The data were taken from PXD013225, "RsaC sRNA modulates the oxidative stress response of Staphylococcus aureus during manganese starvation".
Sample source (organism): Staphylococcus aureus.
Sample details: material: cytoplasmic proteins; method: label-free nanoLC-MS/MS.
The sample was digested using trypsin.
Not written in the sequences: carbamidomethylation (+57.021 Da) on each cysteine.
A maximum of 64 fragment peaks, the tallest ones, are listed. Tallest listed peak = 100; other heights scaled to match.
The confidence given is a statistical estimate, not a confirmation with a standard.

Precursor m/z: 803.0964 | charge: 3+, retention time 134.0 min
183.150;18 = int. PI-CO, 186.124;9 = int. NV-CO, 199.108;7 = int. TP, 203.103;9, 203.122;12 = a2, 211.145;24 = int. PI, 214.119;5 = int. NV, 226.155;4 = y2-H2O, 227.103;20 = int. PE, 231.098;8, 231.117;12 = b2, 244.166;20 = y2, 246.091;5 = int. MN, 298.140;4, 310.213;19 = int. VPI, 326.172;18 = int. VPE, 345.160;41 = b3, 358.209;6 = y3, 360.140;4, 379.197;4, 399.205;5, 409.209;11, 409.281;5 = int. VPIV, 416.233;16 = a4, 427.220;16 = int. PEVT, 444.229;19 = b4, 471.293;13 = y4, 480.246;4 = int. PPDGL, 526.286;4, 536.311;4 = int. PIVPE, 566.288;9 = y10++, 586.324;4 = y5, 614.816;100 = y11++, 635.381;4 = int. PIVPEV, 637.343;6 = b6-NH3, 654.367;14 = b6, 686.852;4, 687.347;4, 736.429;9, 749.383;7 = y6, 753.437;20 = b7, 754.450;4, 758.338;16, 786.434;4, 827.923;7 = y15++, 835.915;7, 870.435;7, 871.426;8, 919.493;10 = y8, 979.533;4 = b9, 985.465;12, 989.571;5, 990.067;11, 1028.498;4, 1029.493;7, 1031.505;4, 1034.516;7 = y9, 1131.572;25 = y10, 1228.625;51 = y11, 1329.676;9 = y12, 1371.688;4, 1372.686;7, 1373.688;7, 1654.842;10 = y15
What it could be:
- VMNVPIVPEVTPPDGLYDINPK - probable
Calculated monoisotopic mass: 2406.2505 Da | Precursor error: +7.0 ppm | Bond coverage: 16 of 21 | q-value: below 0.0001 | Source protein: Putative pyruvate, phosphate dikinase regulatory protein (yqfL, A0A0D6HK08) | Protein positions: 171-192 | Protein's organism: Staphylococcus aureus